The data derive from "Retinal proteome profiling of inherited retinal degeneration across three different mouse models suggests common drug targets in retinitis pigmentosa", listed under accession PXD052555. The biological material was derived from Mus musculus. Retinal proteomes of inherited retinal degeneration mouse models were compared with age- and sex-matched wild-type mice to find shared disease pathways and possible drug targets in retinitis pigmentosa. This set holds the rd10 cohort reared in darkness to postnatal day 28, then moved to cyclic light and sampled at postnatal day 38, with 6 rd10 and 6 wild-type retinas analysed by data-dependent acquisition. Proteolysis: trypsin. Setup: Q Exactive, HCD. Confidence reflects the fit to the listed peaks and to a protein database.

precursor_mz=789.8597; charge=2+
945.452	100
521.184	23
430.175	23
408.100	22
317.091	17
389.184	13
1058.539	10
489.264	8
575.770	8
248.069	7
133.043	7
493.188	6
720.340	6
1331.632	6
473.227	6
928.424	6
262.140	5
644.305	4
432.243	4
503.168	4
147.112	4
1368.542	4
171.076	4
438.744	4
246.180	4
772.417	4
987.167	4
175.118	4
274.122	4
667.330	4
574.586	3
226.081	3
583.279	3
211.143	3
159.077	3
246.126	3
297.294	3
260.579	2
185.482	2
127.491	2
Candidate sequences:
- SC(cam)C(cam)LIPQHSGTYR (confidence 0.99)
Modified residues: carbamidomethylation on C2 and carbamidomethylation on C3
Calculated mass: 1577.7079 Da
Mass error: -1.9 ppm
Explained intensity: 64%
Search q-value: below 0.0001
Protein: Gamma-crystallin B (Crygb, P04344)
Location: 78-90
Protein's organism: Mus musculus
Observed mass: 1577.705 Da
Residues whose order the peaks leave open: S1-C2, P6-Q7, S9-Y12
Annotation:
m/z 175.118: y1+
m/z 583.279: y5+
m/z 720.340: y6+
m/z 945.452: y8+
m/z 473.227: y8++
m/z 1058.539: y9+
m/z 1331.632: y11+
m/z 248.069: b2+
m/z 408.100: b3+
m/z 521.184: b4+
m/z 928.424: y8-NH3+
m/z 503.168: b4-H2O+
m/z 493.188: a4+
m/z 159.077: internal-GT
m/z 211.143: internal-IP
m/z 246.126: internal-C(cam)L-CO
m/z 274.122: internal-C(cam)L
m/z 133.043: immonium C(cam)